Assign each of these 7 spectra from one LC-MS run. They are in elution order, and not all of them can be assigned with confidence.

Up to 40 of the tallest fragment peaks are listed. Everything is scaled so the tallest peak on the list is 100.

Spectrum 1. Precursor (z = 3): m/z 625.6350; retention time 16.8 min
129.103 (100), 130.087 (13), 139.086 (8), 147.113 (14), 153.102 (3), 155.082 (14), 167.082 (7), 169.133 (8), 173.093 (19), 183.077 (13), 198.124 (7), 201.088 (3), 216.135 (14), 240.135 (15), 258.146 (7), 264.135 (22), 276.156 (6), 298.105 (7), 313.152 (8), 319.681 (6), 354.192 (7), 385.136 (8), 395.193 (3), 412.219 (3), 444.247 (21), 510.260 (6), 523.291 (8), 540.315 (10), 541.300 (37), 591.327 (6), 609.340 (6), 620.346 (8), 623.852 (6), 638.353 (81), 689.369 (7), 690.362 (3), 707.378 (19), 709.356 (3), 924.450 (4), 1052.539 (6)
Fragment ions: 129.103: y1-H2O+, 130.087: y1-NH3+, 147.113: y1+, 173.093: a2+, 183.077: b2-H2O+, 198.124: internal SK-H2O, 201.088: b2+, 216.135: internal SK, 258.146: y2-H2O+, 276.156: y2+, 298.105: b3-H2O+, 319.681: y6++, 354.192: y7-H3PO4++, 385.136: b4-H2O+, 395.193: internal PPAE, 412.219: internal PVSQ, 444.247: y4+, 523.291: y5-H2O+, 540.315: internal PVSQK, 541.300: y5+, 620.346: y6-H2O+, 623.852: y12-H3PO4++, 638.353: y6+, 707.378: y7-H3PO4+, 709.356: b7-H2O+, 924.450: b9-H2O+, 1052.539: b10-H2O+
Rank 1: EADSKPVSQKS(ph)PPPAEK
Match confidence: 95%
Error: +0.5 ppm
Matched intensity: 79%
Order not fixed by the main ion series: E1-A2, D3-S11, P14-A15

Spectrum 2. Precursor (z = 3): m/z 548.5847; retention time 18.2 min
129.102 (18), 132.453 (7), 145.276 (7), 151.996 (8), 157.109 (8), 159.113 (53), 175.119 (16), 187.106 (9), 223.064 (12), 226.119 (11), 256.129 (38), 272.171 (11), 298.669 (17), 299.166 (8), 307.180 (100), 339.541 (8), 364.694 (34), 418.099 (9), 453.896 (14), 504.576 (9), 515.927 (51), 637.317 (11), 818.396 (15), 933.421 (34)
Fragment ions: 157.109: y1-H2O+, 159.113: a2+, 175.119: y1+, 187.106: b2+, 256.129: b3-H3PO4+, 272.171: y2+, 298.669: y5-NH3++, 307.180: y5++, 364.694: y6++, 515.927: precursor-H3PO4+++, 637.317: y11-NH3++, 818.396: b8-H3PO4+, 933.421: b9-H3PO4+
Rank 1: SVS(ph)PHRGDDQGRPR
Match confidence: 85%
Close rivals: something unlisted, probability 15%
Error: -0.2 ppm
Matched intensity: 78%
Order not fixed by the main ion series: S1-V2, S3-D8, Q10-R12

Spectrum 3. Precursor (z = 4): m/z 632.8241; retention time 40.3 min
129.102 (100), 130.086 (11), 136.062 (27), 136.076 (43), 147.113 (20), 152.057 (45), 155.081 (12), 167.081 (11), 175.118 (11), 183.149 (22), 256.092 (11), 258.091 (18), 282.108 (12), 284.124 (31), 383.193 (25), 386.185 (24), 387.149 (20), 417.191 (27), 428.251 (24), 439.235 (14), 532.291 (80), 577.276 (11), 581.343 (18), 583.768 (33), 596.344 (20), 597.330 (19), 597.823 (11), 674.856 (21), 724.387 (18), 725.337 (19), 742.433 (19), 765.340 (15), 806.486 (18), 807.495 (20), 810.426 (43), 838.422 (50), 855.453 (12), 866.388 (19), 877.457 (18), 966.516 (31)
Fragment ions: 129.102: y1-H2O+, 130.086: y1-NH3+, 147.113: y1+, 284.124: internal PGE, 383.193: internal PGEV, 386.185: internal PC(cam)K, 417.191: b3+, 532.291: y4+, 674.856: b13++, 724.387: b14++, 725.337: b7+, 742.433: y6+, 810.426: b16++, 838.422: b8+, 966.516: b9+
Rank 1: MERPGPGIKPGEVVATS(ph)PLPC(cam)KK
Match confidence: 85%
Close rivals: MERPGPGIKPGEVVAT(ph)SPLPC(cam)KK, probability 5%
These differ only in where the modification sits.
Error: -0.8 ppm
Matched intensity: 52%
Order not fixed by the main ion series: M1-R3, P4-G7, P10-V13, A15-T16, P18-L19, P20-K22

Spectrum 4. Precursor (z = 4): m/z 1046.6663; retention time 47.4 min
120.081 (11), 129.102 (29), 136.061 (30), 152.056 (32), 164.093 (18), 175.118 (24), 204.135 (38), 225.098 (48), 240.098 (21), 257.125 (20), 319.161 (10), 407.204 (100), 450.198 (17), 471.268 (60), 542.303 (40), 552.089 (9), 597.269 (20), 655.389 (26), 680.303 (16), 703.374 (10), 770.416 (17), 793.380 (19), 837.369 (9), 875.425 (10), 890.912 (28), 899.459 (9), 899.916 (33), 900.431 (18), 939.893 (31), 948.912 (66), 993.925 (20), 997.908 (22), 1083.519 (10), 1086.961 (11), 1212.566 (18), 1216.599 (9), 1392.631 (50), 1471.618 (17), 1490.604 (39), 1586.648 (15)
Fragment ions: no assignments
Rank 1: none found

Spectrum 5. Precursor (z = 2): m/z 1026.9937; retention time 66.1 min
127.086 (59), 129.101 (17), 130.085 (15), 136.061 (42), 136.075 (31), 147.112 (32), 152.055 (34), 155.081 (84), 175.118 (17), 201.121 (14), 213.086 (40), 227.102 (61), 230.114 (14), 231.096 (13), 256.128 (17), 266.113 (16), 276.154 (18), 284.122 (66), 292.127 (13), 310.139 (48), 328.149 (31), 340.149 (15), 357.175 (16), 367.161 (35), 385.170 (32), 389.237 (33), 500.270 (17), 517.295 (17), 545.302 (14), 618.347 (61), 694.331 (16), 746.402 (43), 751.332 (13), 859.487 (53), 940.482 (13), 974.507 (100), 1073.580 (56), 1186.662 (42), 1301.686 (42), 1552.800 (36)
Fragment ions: 127.086: a2+, 129.101: y1-H2O+, 130.085: y1-NH3+, 147.112: y1+, 155.081: b2+, 213.086: internal ET-H2O, 227.102: internal PE, 230.114: internal QT, 231.096: internal ET, 256.128: a3+, 266.113: b3-H2O+, 276.154: y2+, 284.122: b3+, 310.139: internal PET-H2O, 328.149: internal PET, 357.175: a4+, 367.161: b4-H2O+, 385.170: b4+, 389.237: y3+, 500.270: y4-NH3+, 517.295: y4+, 618.347: y5+, 746.402: y6+, 859.487: y7+, 974.507: y8+, 1073.580: y9+, 1186.662: y10+, 1301.686: y11+
Rank 1: GPETSS(ph)LDLVDIQTQLEK
Match confidence: 50%
Close rivals: GPETS(ph)SLDLVDIQTQLEK, probability 45%
These differ only in where the modification sits.

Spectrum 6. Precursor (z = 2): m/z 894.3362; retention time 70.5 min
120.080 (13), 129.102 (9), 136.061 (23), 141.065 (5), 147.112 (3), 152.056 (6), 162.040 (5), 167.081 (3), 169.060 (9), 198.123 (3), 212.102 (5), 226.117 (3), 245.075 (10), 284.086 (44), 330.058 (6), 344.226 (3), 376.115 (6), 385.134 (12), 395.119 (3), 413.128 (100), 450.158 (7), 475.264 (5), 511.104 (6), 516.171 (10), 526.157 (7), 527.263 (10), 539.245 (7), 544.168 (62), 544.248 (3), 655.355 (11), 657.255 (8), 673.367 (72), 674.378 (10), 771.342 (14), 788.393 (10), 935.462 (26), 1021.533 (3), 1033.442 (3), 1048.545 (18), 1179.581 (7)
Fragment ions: 120.080: immonium F, 129.102: y1-H2O+, 147.112: y1+, 169.060: b2-H3PO4+, 245.075: internal DE, 284.086: b3-H3PO4+, 344.226: y3-H3PO4+, 376.115: internal DEM, 413.128: b4-H3PO4+, 475.264: y4-H3PO4+, 511.104: b4+, 544.168: b5-H3PO4+, 657.255: b6-H3PO4+, 673.367: y6-H3PO4+, 771.342: y6+, 788.393: y7-H3PO4+, 935.462: y8-H3PO4+, 1033.442: y8+, 1048.545: y9-H3PO4+, 1179.581: y10-H3PO4+
Rank 1: (ac)-S(ph)GDEMIFDPTMS(ph)KK
Match confidence: 90%
Close rivals: (ac)-S(ph)GDEMIFDPT(ph)MSKK, probability 5%
These differ only in where the modification sits.
Error: -1.0 ppm
Matched intensity: 75%
Order not fixed by the main ion series: S1-E4, M5-I6, F7-D8, P9-K13

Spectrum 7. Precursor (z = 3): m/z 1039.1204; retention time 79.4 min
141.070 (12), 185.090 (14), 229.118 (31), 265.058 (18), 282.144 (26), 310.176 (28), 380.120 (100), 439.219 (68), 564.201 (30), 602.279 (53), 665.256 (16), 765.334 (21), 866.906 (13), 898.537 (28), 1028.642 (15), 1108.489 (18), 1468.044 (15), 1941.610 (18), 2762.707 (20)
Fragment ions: 185.090: y2-H3PO4+, 229.118: internal VE, 265.058: y2-H2O+, 282.144: y3-H3PO4+, 310.176: b3+, 380.120: y3+, 439.219: b4+, 564.201: y5+, 602.279: b5+, 665.256: y6+, 765.334: b6+, 1108.489: b10+
Rank 1: (pyro)-QVVEYYASQGIS(ph)PGAPRPSTPAMTPSPS(ph)P
Match confidence: 50%
Close rivals: (pyro)-QVVEYYASQGISPGAPRPST(ph)PAMTPSPS(ph)P, probability 15%; (pyro)-QVVEYYASQGISPGAPRPSTPAMT(ph)PSPS(ph)P, probability 10%; (pyro)-QVVEYYASQGISPGAPRPS(ph)TPAMTPSPS(ph)P, probability 10%; something unlisted, probability 15%
These differ only in where the modification sits.

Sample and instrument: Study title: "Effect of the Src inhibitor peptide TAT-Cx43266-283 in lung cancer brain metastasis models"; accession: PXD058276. The sample is from Mus musculus. Lysis in 8 M urea/HEPES with phosphatase inhibitors, reduction with DTT, alkylation with iodoacetamide, immobilized trypsin digestion, AssayMAP Bravo desalting and TiO2 phosphopeptide enrichment; LC-MS/MS on a Q Exactive. Recorded for this sample: extract: phosphopeptides (titanium dioxide enrichment). Protease used: trypsin. Spectra from Q Exactive.